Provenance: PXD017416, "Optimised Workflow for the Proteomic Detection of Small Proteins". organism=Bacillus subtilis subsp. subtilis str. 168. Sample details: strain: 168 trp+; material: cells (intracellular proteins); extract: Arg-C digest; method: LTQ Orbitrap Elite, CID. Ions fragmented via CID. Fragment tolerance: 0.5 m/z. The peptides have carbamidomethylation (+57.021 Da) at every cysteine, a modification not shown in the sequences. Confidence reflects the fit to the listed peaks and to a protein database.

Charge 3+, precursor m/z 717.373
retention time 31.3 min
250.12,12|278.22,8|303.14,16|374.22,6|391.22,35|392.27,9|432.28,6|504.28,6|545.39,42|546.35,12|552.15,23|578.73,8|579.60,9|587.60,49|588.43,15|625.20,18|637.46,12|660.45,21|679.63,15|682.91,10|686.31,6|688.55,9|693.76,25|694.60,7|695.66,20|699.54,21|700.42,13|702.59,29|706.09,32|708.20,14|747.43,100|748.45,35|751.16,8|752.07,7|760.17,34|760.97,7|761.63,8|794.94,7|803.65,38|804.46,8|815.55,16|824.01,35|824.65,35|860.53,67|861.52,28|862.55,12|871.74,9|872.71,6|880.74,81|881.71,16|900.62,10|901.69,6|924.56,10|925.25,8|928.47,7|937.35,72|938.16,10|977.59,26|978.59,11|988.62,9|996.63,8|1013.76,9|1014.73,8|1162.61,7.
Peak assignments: 303.14 y2 +QR, 432.28 y3 +E, 545.39 y4 +I, 660.45 y5 +D, 747.43 y6 +S, 860.53 y7 +L, 988.62 y8 +K, 552.15 y9++ +N, 587.60 y10++ +A, 695.66 y12++ +TD, 760.17 y13++ +E, 824.01 y14++ +K, 880.74 y15++ +L, 937.35 y16++ +L, 625.20 y16+++, 679.63 y17+++ +Y, 278.22 b2 +NY, 391.22 b3 +L, 504.28 b4 +L, 761.63 b6 +KE, 977.59 b8 +TD, 1162.61 b10 +AN, 702.59 b12++ +KL, 803.65 b14++ +SD, 924.56 b16++ +IE, 751.16 y13-H2O++, 250.12 a2, 392.27 b3 isotope, 546.35 y4 isotope, 748.45 y6 isotope, 861.52 y7 isotope, 978.59 b8 isotope
Proposed sequence: NYLLKETDANKLSDIEQR 99%
Mods: none
Elemental formula: C92H152N26O33
Monoisotopic mass: 2149.1015 Da
Matched intensity: 70%
Protein: Acetoin:2,6-dichlorophenolindophenol oxidoreductase subunit alpha (acoA, O31404)
Order not fixed by the main ion series: T7-D8, Q17-R18